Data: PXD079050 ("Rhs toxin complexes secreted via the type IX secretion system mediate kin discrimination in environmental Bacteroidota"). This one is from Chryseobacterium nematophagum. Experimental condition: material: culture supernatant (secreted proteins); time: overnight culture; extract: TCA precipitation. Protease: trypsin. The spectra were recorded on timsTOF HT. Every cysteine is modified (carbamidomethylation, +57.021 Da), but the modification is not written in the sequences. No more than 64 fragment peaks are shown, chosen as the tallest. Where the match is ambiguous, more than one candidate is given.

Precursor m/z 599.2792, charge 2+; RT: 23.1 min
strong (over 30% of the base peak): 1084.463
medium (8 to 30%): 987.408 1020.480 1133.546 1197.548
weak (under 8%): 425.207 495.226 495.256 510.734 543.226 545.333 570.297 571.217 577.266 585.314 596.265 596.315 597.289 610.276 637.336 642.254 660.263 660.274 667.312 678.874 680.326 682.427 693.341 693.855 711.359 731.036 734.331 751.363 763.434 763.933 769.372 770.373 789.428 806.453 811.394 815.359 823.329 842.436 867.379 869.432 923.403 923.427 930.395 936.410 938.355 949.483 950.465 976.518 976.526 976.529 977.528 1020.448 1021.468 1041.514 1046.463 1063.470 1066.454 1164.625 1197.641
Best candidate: IPGDAM[Oxidation]TAYDK
Confidence: 99%
Modified residues: oxidation on M6; Formula: C51H80N12O19S; Theoretical neutral mass: 1196.5383 Da; Precursor error: +4.6 ppm; Matched intensity: 51%; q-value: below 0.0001; Observed mass: 1196.544 Da; Stretches of unproven order: A5-M6, T7-A8, D10-K11
Fragment ions: 1084.463 [y10], 1197.548 [precursor], 987.408 [y9], 1066.454 [y10-H2O], 751.363 [y7-CH4SO], 680.326 [y6-CH4SO], 930.395 [y8], 815.359 [y7], 425.207 [y3], 936.410 [b9], 597.289 [y5]